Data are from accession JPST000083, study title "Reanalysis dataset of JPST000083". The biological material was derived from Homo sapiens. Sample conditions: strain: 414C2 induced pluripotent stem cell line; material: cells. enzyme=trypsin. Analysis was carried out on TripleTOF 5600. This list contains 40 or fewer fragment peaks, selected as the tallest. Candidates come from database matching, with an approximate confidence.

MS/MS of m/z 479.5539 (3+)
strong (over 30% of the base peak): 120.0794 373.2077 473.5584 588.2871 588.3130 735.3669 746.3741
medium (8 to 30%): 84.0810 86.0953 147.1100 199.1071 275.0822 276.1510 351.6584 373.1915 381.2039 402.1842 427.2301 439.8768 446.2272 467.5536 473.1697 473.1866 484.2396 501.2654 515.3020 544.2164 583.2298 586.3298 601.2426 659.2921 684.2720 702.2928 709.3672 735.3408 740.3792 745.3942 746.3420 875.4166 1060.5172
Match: TPC[+57.0215]NAGTFSQPEK, high, 99%
Mods: carbamidomethylation on C3 | Mass error: -0.2 ppm | Bonds covered: 10 of 12 | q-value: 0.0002 | Protein match: Mitotic checkpoint protein BUB3 (BUB3, O43684) | Species: Homo sapiens | Precursor neutral mass: 1435.640 Da | Residues whose order the peaks leave open: T1-P2, C3-N4
Identified fragments: 84.0810 = imm K-NH3, 120.0794 = imm F, 147.1100 = y1, 199.1071 = b2, 275.0822 = int. C[+57.0215]N, 276.1510 = y2, 373.2077 = y3, 473.1866 = b4, 473.5584 = precursor-H2O³⁺, 484.2396 = y4-NH3, 501.2654 = y4, 544.2164 = b5, 583.2298 = b6-H2O, 588.2871 = y5, 601.2426 = b6, 659.2921 = y12-H2O²⁺, 684.2720 = b7-H2O, 702.2928 = b7, 735.3669 = y6, 875.4166 = y8-H2O, 1060.5172 = y10-H2O